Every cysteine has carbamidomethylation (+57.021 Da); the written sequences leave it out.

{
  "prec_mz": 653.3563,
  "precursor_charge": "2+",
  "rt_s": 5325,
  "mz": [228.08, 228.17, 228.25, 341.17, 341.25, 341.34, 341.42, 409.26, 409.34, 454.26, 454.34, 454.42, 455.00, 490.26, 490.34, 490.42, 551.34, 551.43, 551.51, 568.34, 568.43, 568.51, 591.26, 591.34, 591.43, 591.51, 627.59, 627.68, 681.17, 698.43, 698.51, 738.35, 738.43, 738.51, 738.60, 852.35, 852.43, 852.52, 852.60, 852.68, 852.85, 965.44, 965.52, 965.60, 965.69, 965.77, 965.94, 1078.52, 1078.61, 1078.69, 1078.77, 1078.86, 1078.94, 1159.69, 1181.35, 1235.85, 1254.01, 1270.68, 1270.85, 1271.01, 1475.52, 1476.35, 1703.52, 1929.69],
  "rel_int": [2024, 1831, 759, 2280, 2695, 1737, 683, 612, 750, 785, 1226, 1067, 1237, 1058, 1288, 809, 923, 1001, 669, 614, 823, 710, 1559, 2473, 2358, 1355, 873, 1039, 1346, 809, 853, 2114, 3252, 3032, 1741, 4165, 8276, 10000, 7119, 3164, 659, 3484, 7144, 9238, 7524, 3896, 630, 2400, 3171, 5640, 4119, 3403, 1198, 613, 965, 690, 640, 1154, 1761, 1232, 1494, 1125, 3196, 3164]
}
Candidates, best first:
#1 LNILNFTDVEK (99%)
Modified residues: none
Formula: C59H96N14O19
Explained intensity: 27%
Bonds covered: 7 of 10
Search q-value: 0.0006
Measured neutral mass: 1304.698 Da
Termini: one end was not made by the enzyme
Stretches of unproven order: L1-N2, D8-E10
Annotation: y4 at 490.34; y5 at 591.34; y6 at 738.43; y7 at 852.52; y8 at 965.60; y9 at 1078.69; b2 at 228.08; b3 at 341.25; b4 at 454.34; b5 at 568.43; b10 at 1159.69; b5-NH3 at 551.43; b6-NH3 at 698.51

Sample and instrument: Species in the dataset: Mycoplasmoides genitalium G37 and Mycoplasma mycoides subsp. capri str. GM12. Recorded for this sample: strain: JCVI-Syn3A; material: membrane-enriched cell fraction; genotype: synthetic minimal genome; medium: SP4 medium with 3 mg/mL maltose; time: stationary phase; extract: trypsin/Lys-C digest, C18 cleanup. The peptides result from digestion with trypsin. These spectra were measured on LTQ Orbitrap Velos Pro. Fragment m/z values are accurate only to about 0.5.